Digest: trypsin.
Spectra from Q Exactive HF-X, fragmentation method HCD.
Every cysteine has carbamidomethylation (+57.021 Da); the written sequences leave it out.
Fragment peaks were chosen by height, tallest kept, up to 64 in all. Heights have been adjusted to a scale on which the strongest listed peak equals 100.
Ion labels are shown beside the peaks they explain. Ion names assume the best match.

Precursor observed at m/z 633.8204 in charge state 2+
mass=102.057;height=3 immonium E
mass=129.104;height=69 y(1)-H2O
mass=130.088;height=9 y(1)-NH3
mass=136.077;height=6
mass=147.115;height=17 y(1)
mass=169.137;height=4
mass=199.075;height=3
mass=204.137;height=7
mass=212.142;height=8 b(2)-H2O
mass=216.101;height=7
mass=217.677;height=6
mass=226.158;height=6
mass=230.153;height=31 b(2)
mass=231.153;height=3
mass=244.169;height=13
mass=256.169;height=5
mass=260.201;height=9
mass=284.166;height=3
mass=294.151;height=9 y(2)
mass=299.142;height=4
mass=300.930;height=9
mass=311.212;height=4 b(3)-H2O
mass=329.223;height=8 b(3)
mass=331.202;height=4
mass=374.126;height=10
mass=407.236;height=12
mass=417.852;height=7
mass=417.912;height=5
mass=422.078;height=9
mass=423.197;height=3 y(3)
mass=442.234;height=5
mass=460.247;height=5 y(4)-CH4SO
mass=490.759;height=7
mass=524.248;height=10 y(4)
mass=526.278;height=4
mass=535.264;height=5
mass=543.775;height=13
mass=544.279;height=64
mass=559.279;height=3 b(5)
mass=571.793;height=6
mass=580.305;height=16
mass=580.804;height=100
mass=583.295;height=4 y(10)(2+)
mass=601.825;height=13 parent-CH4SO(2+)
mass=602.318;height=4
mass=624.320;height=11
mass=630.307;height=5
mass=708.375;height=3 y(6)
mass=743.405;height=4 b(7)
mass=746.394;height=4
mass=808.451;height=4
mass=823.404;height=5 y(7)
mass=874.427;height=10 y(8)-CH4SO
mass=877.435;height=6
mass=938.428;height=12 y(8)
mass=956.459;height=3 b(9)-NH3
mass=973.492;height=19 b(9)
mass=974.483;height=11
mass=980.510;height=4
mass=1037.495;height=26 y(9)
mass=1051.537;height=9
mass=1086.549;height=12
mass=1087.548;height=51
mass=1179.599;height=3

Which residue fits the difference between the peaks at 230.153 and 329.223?
Peak-to-peak difference 99.070; matches valine (V), residue mass 99.068.

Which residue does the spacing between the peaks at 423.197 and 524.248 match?
They sit 101.051 apart, and that matches threonine (T) (residue mass 101.048).

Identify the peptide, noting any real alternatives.
1) TKVDDAITEM[+15.9949]K	fairly confident, 90%